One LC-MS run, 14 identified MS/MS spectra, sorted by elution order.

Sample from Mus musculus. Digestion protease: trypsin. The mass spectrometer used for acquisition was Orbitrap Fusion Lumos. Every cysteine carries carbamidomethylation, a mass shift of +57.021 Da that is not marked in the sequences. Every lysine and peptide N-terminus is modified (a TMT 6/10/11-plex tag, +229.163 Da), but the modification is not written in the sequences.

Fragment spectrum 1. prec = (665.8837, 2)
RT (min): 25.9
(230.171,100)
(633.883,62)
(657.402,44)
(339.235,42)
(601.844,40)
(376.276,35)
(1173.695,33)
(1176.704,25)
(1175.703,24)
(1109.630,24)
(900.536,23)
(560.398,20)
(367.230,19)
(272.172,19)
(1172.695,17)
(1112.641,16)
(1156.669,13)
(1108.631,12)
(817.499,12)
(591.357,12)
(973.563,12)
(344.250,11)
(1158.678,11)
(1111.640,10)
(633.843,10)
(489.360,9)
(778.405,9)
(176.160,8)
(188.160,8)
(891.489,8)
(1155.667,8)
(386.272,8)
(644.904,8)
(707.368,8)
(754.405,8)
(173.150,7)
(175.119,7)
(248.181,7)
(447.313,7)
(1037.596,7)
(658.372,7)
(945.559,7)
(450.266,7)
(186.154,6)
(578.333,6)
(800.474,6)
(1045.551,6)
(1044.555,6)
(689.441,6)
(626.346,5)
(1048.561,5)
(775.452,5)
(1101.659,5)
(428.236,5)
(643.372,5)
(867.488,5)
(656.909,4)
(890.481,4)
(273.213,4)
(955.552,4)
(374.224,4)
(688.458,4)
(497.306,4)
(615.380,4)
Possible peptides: {"HM(ox)QEALK": "firm, 99%"}
Precursor error: +3.6 ppm
From protein: Microtubule-associated protein 1A (Map1a, Q9QYR6)
Protein positions: 683-689
Order not shown by the fragments: none
Identified fragments: 230.171 whole tag | 339.235 a1+ | 367.230 b1+ | 376.276 y1+ | 450.266 b2-CH4SO+ | 489.360 y2+ | 560.398 y3+ | 633.883 precursor-CH4SO++ | 689.441 y4+ | 707.368 b4-CH4SO+ | 778.405 b5-CH4SO+ | 800.474 y5-NH3+ | 817.499 y5+ | 891.489 b6-CH4SO+ | 900.536 y6-CH4SO+
Probably mixed in: RQEQIAK, charge 2, m/z 665.92; its peaks: 447.313 y2+ | 643.372 b3+ | 688.458 y4+ | 945.559 y6+ | 955.552 b6+

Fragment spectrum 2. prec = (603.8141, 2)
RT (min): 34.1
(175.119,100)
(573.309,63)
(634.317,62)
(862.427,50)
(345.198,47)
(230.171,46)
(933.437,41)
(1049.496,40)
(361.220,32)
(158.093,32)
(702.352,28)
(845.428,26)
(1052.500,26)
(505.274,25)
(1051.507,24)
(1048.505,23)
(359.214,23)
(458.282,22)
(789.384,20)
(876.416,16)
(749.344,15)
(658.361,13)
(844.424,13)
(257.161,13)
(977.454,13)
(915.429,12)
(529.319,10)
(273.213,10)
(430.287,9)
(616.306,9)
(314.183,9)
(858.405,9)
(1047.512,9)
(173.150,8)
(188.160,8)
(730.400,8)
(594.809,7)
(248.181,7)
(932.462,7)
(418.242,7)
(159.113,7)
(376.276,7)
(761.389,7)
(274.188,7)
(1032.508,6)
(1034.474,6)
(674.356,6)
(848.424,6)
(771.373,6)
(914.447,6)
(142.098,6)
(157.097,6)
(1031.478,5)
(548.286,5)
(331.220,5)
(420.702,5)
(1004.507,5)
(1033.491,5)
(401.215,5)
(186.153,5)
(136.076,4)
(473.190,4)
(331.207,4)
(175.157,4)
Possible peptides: {"DLDESSGVR": "firm, 99%"}
Precursor error: +3.8 ppm
From protein: E3 ubiquitin-protein ligase KCMF1 (Kcmf1, Q80UY2)
Protein positions: 141-149
Order not shown by the fragments: none
Identified fragments: 157.097 GV internal | 158.093 y1-NH3+ | 175.119 y1+ | 230.171 whole tag | 257.161 y2-NH3+ | 274.188 y2+ | 314.183 y3-NH3+ | 331.207 y3+ | 345.198 b1+ | 401.215 y4-NH3+ | 418.242 y4+ | 430.287 a2+ | 458.282 b2+ | 505.274 y5+ | 573.309 b3+ | 594.809 precursor-H2O++ | 616.306 y6-H2O+ | 634.317 y6+ | 674.356 a4+ | 702.352 b4+ | 749.344 y7+ | 761.389 a5+ | 771.373 b5-H2O+ | 789.384 b5+ | 844.424 y8-H2O+ | 848.424 a6+ | 858.405 b6-H2O+ | 862.427 y8+ | 876.416 b6+ | 915.429 b7-H2O+ | 933.437 b7+ | 1004.507 a8+ | 1032.508 b8+

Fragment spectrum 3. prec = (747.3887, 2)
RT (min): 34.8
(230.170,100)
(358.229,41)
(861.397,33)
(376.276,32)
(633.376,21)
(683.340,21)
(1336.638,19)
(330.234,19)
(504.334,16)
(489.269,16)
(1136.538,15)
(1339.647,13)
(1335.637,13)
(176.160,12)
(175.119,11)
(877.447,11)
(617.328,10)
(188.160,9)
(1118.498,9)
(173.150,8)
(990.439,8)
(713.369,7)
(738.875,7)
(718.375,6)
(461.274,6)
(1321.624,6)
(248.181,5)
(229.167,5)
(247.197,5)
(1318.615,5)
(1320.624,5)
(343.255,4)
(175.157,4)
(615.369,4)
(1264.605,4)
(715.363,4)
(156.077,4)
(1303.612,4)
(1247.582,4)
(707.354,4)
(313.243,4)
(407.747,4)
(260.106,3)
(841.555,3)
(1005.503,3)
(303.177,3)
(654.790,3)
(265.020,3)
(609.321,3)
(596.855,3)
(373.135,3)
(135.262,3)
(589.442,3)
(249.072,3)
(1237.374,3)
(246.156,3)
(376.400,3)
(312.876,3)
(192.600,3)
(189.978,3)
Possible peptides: {"QMQEDEQK": "firm, 99%"}
Precursor error: +2.1 ppm
From protein: Paralemmin-1 (Palm, Q9Z0P4)
Protein positions: 73-80
Order not shown by the fragments: E4-D5
Identified fragments: 230.170 whole tag | 260.106 MQ internal | 330.234 a1+ | 358.229 b1+ | 373.135 QED internal | 376.276 y1+ | 461.274 a2+ | 489.269 b2+ | 504.334 y2+ | 615.369 y3-H2O+ | 617.328 b3+ | 633.376 y3+ | 738.875 precursor-NH3++ | 861.397 b5+ | 877.447 y5+ | 990.439 b6+ | 1005.503 y6+ | 1118.498 b7+ | 1136.538 y7+

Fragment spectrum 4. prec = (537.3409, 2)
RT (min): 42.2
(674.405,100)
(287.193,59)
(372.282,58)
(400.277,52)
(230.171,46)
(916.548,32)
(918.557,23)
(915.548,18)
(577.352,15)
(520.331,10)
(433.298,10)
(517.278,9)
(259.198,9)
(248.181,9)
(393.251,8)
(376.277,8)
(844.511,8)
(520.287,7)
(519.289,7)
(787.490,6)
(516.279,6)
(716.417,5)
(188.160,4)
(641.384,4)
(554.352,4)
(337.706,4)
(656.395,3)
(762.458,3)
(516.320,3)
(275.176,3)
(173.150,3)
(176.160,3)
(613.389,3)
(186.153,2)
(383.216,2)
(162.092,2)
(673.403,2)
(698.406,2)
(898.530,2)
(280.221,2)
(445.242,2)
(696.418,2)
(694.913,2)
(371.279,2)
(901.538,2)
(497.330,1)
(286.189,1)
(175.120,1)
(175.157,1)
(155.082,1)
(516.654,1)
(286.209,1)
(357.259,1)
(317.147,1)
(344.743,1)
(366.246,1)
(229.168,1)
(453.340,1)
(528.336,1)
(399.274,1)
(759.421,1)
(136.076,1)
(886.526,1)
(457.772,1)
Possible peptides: {"GLPGSGK": "firm, 99%"}
Precursor error: +2.4 ppm
Order not shown by the fragments: none
Identified fragments: 155.082 PG internal | 230.171 whole tag | 259.198 a1+ | 287.193 b1+ | 337.706 y5++ | 372.282 a2+ | 376.277 y1+ | 400.277 b2+ | 433.298 y2+ | 497.330 b3+ | 520.331 y3+ | 528.336 precursor-H2O++ | 554.352 b4+ | 577.352 y4+ | 613.389 a5+ | 641.384 b5+ | 656.395 y5-H2O+ | 674.405 y5+ | 698.406 b6+ | 787.490 y6+

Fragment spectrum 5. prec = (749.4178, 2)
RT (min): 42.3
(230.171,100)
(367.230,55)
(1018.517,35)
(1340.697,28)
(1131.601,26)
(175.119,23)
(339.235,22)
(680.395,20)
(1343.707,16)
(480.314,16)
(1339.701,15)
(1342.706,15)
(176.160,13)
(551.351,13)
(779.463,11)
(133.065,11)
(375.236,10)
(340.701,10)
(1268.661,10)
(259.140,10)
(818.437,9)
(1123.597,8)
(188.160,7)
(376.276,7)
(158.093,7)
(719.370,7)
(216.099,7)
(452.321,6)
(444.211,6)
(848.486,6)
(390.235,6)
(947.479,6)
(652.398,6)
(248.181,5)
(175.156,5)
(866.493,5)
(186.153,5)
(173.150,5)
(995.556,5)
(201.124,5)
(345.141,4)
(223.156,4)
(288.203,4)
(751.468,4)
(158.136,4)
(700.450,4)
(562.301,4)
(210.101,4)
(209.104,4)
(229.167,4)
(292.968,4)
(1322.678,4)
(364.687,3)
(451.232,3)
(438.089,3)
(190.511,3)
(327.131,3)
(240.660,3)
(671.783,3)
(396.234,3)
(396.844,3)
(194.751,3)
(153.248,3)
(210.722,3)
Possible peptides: {"HIAEVSQEVTR": "firm, 99%"}
Precursor error: +4.0 ppm
From protein: Syntaxin-binding protein 1 (Stxbp1, O08599)
Protein positions: 295-305
Order not shown by the fragments: Q7-E8, V9-T10
Identified fragments: 158.093 y1-NH3+ | 175.119 y1+ | 201.124 VT internal | 216.099 SQ internal | 230.171 whole tag | 259.140 y2-NH3+ | 327.131 SQE-H2O internal | 339.235 a1+ | 345.141 SQE internal | 367.230 b1+ | 375.236 y3+ | 390.235 b5++ | 444.211 EVSQ internal | 452.321 a2+ | 480.314 b2+ | 551.351 b3+ | 562.301 b8++ | 652.398 a4+ | 680.395 b4+ | 719.370 y6+ | 751.468 a5+ | 779.463 b5+ | 818.437 y7+ | 848.486 b6-H2O+ | 866.493 b6+ | 947.479 y8+ | 1018.517 y9+ | 1123.597 b8+ | 1131.601 y10+

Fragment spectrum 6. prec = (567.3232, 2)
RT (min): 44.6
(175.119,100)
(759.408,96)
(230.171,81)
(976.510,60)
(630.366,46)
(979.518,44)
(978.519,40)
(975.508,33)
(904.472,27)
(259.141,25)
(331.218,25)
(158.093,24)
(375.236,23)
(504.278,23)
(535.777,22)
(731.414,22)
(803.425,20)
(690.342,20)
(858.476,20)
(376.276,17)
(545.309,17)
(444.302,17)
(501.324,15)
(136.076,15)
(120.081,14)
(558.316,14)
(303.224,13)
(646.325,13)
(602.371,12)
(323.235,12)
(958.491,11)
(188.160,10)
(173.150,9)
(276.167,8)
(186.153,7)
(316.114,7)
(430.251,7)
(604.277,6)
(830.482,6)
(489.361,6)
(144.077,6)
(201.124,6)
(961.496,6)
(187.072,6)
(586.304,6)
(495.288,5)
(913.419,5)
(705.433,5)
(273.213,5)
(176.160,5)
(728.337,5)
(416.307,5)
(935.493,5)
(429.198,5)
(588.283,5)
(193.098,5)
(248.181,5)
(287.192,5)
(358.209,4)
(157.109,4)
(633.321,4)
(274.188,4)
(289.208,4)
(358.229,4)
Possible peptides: {"TLGEEVTR": "firm, 99%"}
Precursor error: +2.4 ppm
From protein: Spectrin beta chain (Sptbn2, Q68FG2)
Protein positions: 1126-1133
Order not shown by the fragments: none
Identified fragments: 157.109 y1-H2O+ | 158.093 y1-NH3+ | 175.119 y1+ | 187.072 GE internal | 201.124 VT internal | 230.171 whole tag | 259.141 y2-NH3+ | 276.167 y2+ | 303.224 a1+ | 316.114 GEE internal | 331.218 b1+ | 358.209 y3-NH3+ | 375.236 y3+ | 416.307 a2+ | 429.198 LGEE internal | 444.302 b2+ | 501.324 b3+ | 504.278 y4+ | 558.316 precursor-H2O++ | 602.371 a4+ | 630.366 b4+ | 633.321 y5+ | 690.342 y6+ | 731.414 a5+ | 759.408 b5+ | 803.425 y7+ | 830.482 a6+ | 858.476 b6+

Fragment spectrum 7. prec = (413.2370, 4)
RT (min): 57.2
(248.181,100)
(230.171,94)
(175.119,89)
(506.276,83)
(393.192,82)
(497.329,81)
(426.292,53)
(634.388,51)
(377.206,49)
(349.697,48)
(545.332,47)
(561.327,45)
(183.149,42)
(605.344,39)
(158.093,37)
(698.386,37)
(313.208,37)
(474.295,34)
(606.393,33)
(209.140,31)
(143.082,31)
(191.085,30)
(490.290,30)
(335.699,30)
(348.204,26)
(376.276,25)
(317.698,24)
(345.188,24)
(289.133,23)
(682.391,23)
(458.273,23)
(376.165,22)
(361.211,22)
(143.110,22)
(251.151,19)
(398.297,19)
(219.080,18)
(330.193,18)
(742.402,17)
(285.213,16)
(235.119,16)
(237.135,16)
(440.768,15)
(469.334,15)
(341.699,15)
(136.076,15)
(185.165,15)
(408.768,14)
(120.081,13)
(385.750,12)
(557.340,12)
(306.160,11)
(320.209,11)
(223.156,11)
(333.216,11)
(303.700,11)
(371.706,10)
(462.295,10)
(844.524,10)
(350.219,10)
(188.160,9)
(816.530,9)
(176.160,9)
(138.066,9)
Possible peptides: {"M(ox)LAHPLHVISMR": "firm, 99%"}
Precursor error: +4.9 ppm
From protein: Mitochondrial carrier homolog 1 (Mtch1, Q791T5)
Protein positions: 210-221
Order not shown by the fragments: P5-L6
Identified fragments: 158.093 y1-NH3+ | 175.119 y1+ | 230.171 whole tag | 289.133 y2-NH3+ | 306.160 y2+ | 348.204 HPL internal | 349.697 b4++ | 350.219 LHV internal | 371.706 y6++ | 376.165 y3-NH3+ | 377.206 b1+ | 393.192 y3+ | 426.292 b2-CH4SO+ | 462.295 a2+ | 490.290 b2+ | 497.329 b3-CH4SO+ | 506.276 y4+ | 561.327 b3+ | 605.344 y5+ | 634.388 b4-CH4SO+ | 698.386 b4+ | 742.402 y6+ | 844.524 b6-CH4SO+

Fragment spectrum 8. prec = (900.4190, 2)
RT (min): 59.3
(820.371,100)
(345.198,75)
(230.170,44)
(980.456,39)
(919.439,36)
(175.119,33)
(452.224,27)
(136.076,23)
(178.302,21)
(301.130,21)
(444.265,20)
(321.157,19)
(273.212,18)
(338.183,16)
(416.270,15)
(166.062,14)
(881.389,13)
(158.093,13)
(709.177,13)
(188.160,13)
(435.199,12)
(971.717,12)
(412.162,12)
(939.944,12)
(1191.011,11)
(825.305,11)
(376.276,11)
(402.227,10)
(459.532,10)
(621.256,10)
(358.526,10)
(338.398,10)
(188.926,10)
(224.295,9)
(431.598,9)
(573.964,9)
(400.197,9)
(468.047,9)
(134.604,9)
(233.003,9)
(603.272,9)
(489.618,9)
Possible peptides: {"DVTCDVHYENYR": "firm, 99%"}
Precursor error: +4.8 ppm
Order not shown by the fragments: T3-D5, H7-E9
Identified fragments: 136.076 imm Y | 158.093 y1-NH3+ | 175.119 y1+ | 230.170 whole tag | 301.130 HY internal | 321.157 y2-NH3+ | 338.183 y2+ | 345.198 b1+ | 400.197 VHY internal | 416.270 a2+ | 435.199 y3-NH3+ | 444.265 b2+ | 452.224 y3+ | 820.371 b5+ | 881.389 y6+ | 919.439 b6+ | 980.456 y7+

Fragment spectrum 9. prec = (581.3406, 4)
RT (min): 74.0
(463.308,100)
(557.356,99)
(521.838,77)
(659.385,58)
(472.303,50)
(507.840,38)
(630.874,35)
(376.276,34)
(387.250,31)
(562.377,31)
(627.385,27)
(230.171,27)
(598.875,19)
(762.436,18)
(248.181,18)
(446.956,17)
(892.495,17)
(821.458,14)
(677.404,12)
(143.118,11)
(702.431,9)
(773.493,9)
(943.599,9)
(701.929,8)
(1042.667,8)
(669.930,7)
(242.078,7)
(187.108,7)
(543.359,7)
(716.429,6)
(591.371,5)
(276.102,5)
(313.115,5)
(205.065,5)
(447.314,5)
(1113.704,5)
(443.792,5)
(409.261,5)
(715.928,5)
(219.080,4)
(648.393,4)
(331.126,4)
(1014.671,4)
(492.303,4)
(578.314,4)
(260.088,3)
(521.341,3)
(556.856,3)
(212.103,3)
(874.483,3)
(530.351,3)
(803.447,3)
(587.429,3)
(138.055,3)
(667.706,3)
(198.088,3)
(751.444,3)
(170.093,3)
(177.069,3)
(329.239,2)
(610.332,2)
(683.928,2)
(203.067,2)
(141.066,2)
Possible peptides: {"KADIGVAM(ox)GIAGSDVSK": "firm, 99%"}
Precursor error: +4.3 ppm
From protein: Sodium/potassium-transporting ATPase subunit alpha-3 (Atp1a3, Q6PIC6)
Protein positions: 717-733
Order not shown by the fragments: A2-D3, G12-S13
Identified fragments: 177.069 M(ox)G-CO internal | 187.108 VS internal | 203.067 SD internal | 205.065 M(ox)G internal | 219.080 AM(ox) internal | 230.171 whole tag | 242.078 GSD-H2O internal | 260.088 GSD internal | 276.102 AM(ox)G internal | 331.126 AGSD internal | 376.276 y1+ | 387.250 b3++ | 443.792 b4++ | 463.308 y2+ | 472.303 b5++ | 521.838 b6++ | 557.356 b7++ | 562.377 y3+ | 587.429 b1+ | 630.874 b8++ | 659.385 b9++ | 677.404 y4+ | 715.928 b10++ | 716.429 b10++ iso1 | 751.444 b11++ | 773.493 b3+ | 803.447 y6-H2O+ | 821.458 y6+ | 874.483 y7-H2O+ | 892.495 y7+ | 943.599 b5+ | 1014.671 a6+ | 1042.667 b6+ | 1113.704 b7+

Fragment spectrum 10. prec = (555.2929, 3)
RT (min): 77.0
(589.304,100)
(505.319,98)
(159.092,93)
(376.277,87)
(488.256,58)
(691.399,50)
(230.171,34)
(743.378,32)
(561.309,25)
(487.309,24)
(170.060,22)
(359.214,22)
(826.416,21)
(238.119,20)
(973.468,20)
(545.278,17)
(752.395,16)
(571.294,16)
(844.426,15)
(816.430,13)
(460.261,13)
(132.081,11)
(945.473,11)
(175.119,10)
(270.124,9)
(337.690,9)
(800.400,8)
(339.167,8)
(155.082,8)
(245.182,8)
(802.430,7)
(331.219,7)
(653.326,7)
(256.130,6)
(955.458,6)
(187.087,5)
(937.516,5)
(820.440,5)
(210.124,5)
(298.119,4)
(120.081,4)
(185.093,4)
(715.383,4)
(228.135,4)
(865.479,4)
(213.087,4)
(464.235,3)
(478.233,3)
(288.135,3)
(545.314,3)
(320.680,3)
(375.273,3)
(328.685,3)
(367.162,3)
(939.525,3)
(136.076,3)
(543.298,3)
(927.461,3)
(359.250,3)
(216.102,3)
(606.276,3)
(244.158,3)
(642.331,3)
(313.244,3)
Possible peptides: {"EETPGTEWEK": "firm, 99%"}
Precursor error: +3.7 ppm
From protein: Clathrin light chain B (Cltb, Q6IRU5)
Protein positions: 185-194
Order not shown by the fragments: P4-G5
Identified fragments: 155.082 PG internal | 159.092 imm W | 230.171 whole tag | 238.119 TPG-H2O internal | 244.158 y2-H2O++ | 256.130 TPG internal | 331.219 a1+ | 337.690 y3-NH3++ | 359.214 b1+ | 359.250 y1-NH3+ | 376.277 y1+ | 460.261 a2+ | 487.309 y2-H2O+ | 488.256 b2+ | 505.319 y2+ | 561.309 a3+ | 571.294 b3-H2O+ | 589.304 b3+ | 653.326 y9++ | 691.399 y3+ | 715.383 a5+ | 743.378 b5+ | 802.430 y4-H2O+ | 816.430 a6+ | 820.440 y4+ | 826.416 b6-H2O+ | 844.426 b6+ | 945.473 a7+ | 955.458 b7-H2O+ | 973.468 b7+

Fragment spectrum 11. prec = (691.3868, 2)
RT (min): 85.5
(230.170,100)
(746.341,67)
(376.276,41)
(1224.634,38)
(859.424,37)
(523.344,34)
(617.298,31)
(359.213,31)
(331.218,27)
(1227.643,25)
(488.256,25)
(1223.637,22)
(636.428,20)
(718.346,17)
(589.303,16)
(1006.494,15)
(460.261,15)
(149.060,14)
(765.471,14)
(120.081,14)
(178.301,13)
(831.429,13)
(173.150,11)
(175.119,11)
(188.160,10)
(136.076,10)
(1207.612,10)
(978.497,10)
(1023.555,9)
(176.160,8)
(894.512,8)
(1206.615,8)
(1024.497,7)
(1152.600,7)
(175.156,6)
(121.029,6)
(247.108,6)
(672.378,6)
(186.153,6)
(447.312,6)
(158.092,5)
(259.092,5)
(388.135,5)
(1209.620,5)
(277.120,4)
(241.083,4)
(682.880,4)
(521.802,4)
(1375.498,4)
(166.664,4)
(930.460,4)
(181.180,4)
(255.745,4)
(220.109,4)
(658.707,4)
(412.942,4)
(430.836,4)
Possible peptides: {"EEEELFK": "firm, 99%"}
Precursor error: +3.5 ppm
From protein: Acyl-coenzyme A thioesterase 9, mitochondrial (Acot9, Q9R0X4)
Protein positions: 225-231
Order not shown by the fragments: none
Identified fragments: 120.081 imm F | 230.170 whole tag | 241.083 EE-H2O internal | 259.092 EE internal | 331.218 a1+ | 359.213 b1+ | 376.276 y1+ | 388.135 EEE internal | 460.261 a2+ | 488.256 b2+ | 523.344 y2+ | 589.303 a3+ | 617.298 b3+ | 636.428 y3+ | 718.346 a4+ | 746.341 b4+ | 765.471 y4+ | 831.429 a5+ | 859.424 b5+ | 894.512 y5+ | 978.497 a6+ | 1006.494 b6+ | 1023.555 y6+

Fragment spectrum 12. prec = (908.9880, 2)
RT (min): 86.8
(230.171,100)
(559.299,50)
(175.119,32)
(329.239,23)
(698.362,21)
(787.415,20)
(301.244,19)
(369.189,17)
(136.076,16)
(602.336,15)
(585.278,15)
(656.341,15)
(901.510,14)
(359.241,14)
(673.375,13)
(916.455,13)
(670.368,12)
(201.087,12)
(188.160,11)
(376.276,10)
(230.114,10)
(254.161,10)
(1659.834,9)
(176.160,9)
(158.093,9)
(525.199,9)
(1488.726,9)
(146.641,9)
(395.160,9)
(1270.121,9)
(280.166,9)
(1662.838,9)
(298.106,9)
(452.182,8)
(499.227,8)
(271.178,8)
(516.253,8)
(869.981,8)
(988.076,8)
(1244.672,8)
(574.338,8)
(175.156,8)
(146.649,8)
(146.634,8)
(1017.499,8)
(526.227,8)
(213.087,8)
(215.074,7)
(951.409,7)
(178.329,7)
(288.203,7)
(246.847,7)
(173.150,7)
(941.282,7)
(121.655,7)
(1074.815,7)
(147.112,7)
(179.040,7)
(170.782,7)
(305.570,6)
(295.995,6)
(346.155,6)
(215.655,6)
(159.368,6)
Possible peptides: {"VSGEANETQIAEALR": "firm, 99%"}
Precursor error: +4.7 ppm
From protein: Protein zyg-11 homolog B (Zyg11b, Q3UFS0)
Protein positions: 318-332
Order not shown by the fragments: S2-E4, Q9-E12
Identified fragments: 158.093 y1-NH3+ | 175.119 y1+ | 230.171 whole tag | 271.178 y2-NH3+ | 288.203 y2+ | 301.244 a1+ | 329.239 b1+ | 359.241 y3+ | 574.338 a4+ | 602.336 b4+ | 673.375 b5+ | 787.415 b6+ | 901.510 y8+ | 916.455 b7+ | 1017.499 b8+ | 1488.726 y14+

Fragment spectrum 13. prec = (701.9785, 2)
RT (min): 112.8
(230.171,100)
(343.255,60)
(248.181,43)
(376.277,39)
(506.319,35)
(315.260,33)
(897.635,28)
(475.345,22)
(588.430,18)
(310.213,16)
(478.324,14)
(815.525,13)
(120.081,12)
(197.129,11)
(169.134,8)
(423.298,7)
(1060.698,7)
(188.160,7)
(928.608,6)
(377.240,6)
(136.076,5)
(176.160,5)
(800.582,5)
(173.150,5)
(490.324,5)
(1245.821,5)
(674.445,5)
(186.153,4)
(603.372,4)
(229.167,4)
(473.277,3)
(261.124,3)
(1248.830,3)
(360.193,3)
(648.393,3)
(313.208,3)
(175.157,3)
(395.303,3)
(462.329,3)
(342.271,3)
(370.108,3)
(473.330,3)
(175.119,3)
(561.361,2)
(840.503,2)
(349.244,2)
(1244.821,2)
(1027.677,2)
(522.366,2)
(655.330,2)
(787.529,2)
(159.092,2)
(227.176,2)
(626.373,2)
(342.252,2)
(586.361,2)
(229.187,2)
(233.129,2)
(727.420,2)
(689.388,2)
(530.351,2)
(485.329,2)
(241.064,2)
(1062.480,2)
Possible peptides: {"LYPVLLVK": "firm, 99%"}
Precursor error: +4.2 ppm
From protein: Large ribosomal subunit protein mL55 (Mrpl55, Q9CZ83)
Protein positions: 50-57
Order not shown by the fragments: V4-L5
Identified fragments: 136.076 imm Y | 169.134 PV-CO internal | 197.129 PV internal | 227.176 LL internal | 230.171 whole tag | 233.129 YP-CO internal | 261.124 YP internal | 310.213 PVL internal | 315.260 a1+ | 343.255 b1+ | 360.193 YPV internal | 376.277 y1+ | 423.298 PVLL internal | 473.277 YPVL internal | 475.345 y2+ | 478.324 a2+ | 506.319 b2+ | 522.366 PVLLV internal | 588.430 y3+ | 603.372 b3+ | 787.529 a5+ | 800.582 y5+ | 815.525 b5+ | 897.635 y6+ | 928.608 b6+ | 1027.677 b7+ | 1060.698 y7+

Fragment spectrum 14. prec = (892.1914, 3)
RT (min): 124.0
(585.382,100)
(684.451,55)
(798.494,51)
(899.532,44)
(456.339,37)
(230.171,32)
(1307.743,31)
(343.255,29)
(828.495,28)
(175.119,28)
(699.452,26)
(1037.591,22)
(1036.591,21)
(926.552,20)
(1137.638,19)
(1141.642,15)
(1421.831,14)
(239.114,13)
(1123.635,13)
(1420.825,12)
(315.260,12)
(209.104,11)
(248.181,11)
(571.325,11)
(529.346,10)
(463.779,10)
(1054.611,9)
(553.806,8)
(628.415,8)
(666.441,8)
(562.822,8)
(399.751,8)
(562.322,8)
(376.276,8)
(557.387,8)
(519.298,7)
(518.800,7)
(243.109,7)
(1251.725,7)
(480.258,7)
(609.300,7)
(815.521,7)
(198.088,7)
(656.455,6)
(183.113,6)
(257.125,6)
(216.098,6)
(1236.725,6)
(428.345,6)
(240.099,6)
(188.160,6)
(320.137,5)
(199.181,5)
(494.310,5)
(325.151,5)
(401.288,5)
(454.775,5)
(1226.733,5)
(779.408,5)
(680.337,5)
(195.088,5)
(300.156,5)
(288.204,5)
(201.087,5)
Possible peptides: {"LLEVNQQSLLGLTHAEAVQLLR": "firm, 99%"}
Precursor error: +5.4 ppm
From protein: Protein scribble homolog (Scrib, Q80U72)
Protein positions: 1143-1164
Order not shown by the fragments: G11-L12
Identified fragments: 175.119 y1+ | 198.088 QS-H2O internal | 201.087 AE internal | 209.104 HA internal | 216.098 QS internal | 230.171 whole tag | 239.114 TH internal | 243.109 NQ internal | 257.125 QQ internal | 288.204 y2+ | 300.156 EAV internal | 315.260 a1+ | 343.255 b1+ | 401.288 y3+ | 428.345 a2+ | 456.339 b2+ | 518.800 y9++ | 519.298 y9++ iso1 | 529.346 y4+ | 557.387 a3+ | 585.382 b3+ | 628.415 y5+ | 656.455 a4+ | 666.441 b4-H2O+ | 684.451 b4+ | 699.452 y6+ | 798.494 b5+ | 828.495 y7+ | 899.532 y8+ | 926.552 b6+ | 1036.591 y9+ | 1037.591 b7-NH3+ | 1054.611 b7+ | 1123.635 b8-H2O+ | 1137.638 y10+ | 1141.642 b8+ | 1236.725 b9-H2O+ | 1307.743 y12+ | 1420.825 y13+ | 1421.831 y13+ iso1